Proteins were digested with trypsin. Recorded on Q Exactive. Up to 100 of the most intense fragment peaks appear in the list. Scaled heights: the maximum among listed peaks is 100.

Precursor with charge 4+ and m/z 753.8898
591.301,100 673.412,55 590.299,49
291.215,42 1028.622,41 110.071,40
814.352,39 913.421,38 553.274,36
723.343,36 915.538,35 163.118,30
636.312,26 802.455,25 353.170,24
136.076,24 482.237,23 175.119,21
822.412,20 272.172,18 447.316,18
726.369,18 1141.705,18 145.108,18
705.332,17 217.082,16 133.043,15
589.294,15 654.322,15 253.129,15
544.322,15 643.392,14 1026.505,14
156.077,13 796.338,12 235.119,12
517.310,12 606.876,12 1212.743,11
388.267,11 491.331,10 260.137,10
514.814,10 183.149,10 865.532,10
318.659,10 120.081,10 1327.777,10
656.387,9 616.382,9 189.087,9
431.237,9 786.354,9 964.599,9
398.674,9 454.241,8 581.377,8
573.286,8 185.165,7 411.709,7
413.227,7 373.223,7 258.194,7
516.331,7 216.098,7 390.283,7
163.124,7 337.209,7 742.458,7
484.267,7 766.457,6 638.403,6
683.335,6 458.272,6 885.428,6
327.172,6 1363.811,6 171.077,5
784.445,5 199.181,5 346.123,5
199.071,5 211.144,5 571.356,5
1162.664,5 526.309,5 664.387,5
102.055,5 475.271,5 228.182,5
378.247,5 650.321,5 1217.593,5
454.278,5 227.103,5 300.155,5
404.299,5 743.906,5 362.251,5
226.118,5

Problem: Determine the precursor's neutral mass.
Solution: M = (m/z − 1.00728) × 4 = 3011.530 Da.

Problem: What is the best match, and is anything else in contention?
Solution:
  (itraq4)-SSYATC(cam)VLVSEENTN(deam)AIIIEPEK(itraq4)R, 0.95

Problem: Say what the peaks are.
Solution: 673.412 [y4], 1028.622 [y7], 814.352 [b6], 913.421 [b7], 553.274 [b4], 915.538 [y6], 636.312 [b5-H2O], 802.455 [y5], 136.076 [imm. Y], 482.237 [b3], 175.119 [y1], 447.316 [y2], 1141.705 [y8], 145.108 [cleaved tag], 133.043 [imm. C(cam)], 654.322 [b5], 1026.505 [b8], 796.338 [b6-H2O], 606.876 [y9++], 1212.743 [y9], 514.814 [y7++], 1327.777 [y10], 656.387 [y4-NH3], 786.354 [a6], 454.241 [a3], 337.209 [y4++], 458.272 [y6++], 885.428 [a7], 784.445 [y5-H2O], 346.123 [int SEE], 571.356 [y8++], 664.387 [y10++], 102.055 [imm. E], 300.155 [int N(deam)AI]

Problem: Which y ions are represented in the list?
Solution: y1, y2, y4, y5, y6, y7, y8, y9 and y10.